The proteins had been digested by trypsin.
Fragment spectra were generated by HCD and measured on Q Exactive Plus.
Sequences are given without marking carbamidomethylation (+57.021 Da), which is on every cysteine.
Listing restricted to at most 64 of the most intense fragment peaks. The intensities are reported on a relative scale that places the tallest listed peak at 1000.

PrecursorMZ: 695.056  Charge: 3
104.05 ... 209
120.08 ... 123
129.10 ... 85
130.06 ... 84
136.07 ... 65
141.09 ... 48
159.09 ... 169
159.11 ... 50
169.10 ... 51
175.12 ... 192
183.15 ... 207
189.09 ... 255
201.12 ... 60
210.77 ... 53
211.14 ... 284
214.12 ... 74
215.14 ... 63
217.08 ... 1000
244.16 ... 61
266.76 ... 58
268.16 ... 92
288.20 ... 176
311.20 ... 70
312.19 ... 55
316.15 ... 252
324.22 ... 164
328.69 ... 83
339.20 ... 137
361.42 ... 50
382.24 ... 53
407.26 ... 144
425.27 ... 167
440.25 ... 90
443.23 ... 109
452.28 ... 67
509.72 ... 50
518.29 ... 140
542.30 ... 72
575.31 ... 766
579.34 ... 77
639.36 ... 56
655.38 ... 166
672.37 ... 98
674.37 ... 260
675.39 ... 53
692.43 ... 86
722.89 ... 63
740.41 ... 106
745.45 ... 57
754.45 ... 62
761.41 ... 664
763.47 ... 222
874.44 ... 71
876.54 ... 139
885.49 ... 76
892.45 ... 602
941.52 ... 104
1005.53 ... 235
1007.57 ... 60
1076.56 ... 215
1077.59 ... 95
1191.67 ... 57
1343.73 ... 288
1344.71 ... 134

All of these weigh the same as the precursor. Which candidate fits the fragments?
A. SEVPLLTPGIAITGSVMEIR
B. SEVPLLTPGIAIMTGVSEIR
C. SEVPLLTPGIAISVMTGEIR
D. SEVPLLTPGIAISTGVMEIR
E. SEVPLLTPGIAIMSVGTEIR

E, namely SEVPLLTPGIAIMSVGTEIR.

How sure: firm, 99%
Ion assignments: 104.05 (immonium M); 175.12 (y1); 183.15 (int(PL-CO)); 189.09 (a2); 211.14 (int(PL)); 215.14 (int(LT)); 217.08 (b2); 268.16 (int(PGI)); 288.20 (y2); 312.19 (int(LTP)); 316.15 (b3); 324.22 (int(PLL)); 328.69 (y6-H2O++); 339.20 (int(PGIA)); 425.27 (int(PLLT)); 452.28 (int(PGIAI)); 518.29 (y4); 575.31 (y5); 579.34 (int(PLLTPG)); 639.36 (b6); 672.37 (y13++); 674.37 (y6); 722.89 (y14++); 740.41 (b7); 761.41 (y7); 874.44 (y8-H2O); 892.45 (y8); 1005.53 (y9); 1007.57 (b10); 1076.56 (y10); 1191.67 (b12); 1343.73 (y13)
Probable co-eluting peptide: AGELSAAELENLMVIVGNPR (3+), giving 443.23 (y4); 542.30 (y5); 655.38 (y6); 754.45 (y7); 885.49 (y8)